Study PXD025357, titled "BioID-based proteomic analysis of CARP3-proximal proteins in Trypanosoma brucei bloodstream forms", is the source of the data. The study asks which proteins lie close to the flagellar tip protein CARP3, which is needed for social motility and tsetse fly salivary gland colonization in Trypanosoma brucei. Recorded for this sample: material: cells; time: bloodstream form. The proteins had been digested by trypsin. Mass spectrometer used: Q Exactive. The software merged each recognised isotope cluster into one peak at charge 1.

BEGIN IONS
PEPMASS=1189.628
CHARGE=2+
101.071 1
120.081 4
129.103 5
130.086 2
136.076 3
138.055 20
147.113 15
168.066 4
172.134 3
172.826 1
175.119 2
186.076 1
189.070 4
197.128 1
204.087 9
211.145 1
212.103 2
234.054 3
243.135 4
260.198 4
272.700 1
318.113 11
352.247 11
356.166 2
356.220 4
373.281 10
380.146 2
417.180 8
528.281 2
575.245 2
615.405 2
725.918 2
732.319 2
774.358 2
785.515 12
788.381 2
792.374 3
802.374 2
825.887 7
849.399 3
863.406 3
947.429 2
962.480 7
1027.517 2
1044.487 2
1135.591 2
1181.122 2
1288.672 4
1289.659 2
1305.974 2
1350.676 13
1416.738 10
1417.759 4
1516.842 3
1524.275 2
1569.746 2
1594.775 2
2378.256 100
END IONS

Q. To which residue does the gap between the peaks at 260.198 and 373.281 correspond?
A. The interval measures 113.083 and matches leucine or isoleucine (L/I), residue mass 113.084.

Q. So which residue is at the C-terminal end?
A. Lysine, i.e. K.

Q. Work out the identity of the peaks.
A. 101.071 [imm. Q]; 129.103 [y1-H2O+]; 130.086 [y1-NH3+]; 136.076 [imm. Y]; 147.113 [y1+]; 260.198 [y2+]; 356.220 [int(ILE)]; 373.281 [y3+]; 380.146 [int(SEY)]; 615.405 [y5+]; 774.358 [b7-H2O+]; 785.515 [y7+]; 788.381 [b14-H2O++]; 792.374 [b7+]; 825.887 [b15++]; 863.406 [b8+]; 962.480 [b9+]; 1181.122 [parent-NH3++]; 1288.672 [y11+]; 1350.676 [b12+]; 2378.256 [parent+]

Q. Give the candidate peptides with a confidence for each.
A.
1. LGLSEYEAVKEMQDGILELIK - 99%